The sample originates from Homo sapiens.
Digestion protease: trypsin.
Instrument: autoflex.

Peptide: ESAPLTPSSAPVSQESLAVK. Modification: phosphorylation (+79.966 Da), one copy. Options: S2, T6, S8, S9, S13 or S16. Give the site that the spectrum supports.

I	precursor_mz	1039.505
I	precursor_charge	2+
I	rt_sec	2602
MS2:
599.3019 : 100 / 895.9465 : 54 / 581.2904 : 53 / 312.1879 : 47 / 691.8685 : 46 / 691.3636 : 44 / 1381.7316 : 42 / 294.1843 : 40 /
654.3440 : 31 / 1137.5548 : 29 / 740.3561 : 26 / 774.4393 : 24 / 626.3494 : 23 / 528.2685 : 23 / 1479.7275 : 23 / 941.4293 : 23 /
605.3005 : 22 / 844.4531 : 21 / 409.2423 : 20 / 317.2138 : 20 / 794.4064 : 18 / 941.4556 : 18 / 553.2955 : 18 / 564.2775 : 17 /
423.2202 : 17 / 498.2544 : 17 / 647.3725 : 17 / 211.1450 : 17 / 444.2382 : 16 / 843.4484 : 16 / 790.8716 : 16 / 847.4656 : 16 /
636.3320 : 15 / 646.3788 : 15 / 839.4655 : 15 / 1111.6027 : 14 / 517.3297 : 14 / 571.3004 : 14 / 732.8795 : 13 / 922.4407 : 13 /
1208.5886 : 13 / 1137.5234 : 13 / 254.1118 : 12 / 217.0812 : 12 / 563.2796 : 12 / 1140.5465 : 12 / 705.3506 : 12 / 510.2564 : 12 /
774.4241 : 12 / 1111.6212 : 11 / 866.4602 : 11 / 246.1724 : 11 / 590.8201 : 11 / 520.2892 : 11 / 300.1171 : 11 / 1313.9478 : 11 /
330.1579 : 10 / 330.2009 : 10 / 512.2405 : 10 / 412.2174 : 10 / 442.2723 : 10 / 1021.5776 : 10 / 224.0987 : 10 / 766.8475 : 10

Supporting ion data: y5+ at 517.3297, y6+ at 646.3788 and y7+ at 774.4393. Fit: S13, not S16. The evidence from y8+ at 941.4293, b10+ at 941.4556 and y10+ at 1137.5548 fits S13 and not S9. The ion evidence from y8+ at 941.4293, b10+ at 941.4556 and y10+ at 1137.5548 matches a modified S13 and not a modification on S8. Localized to S13: ESAPLTPSSAPVS[Phospho]QESLAVK.

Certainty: very strong, 99%
Interpreted peaks: 211.1450 [internal-PL] | 217.0812 [b2+] | 317.2138 [y3+] | 409.2423 [internal-PLTP] | 498.2544 [b5+] | 517.3297 [y5+] | 520.2892 [y10-H3PO4++] | 581.2904 [b6-H2O+] | 599.3019 [b6+] | 646.3788 [y6+] | 691.3636 [y14-H3PO4++] | 691.8685 [y14-H3PO4++ 13C] | 740.3561 [y14++] | 774.4393 [y7+] | 790.8716 [y15++] | 843.4484 [y8-H3PO4+] | 895.9465 [y17++] | 941.4293 [y8+] | 941.4556 [b10+] | 1137.5548 [y10+] | 1208.5886 [y11+] | 1381.7316 [y14-H3PO4+]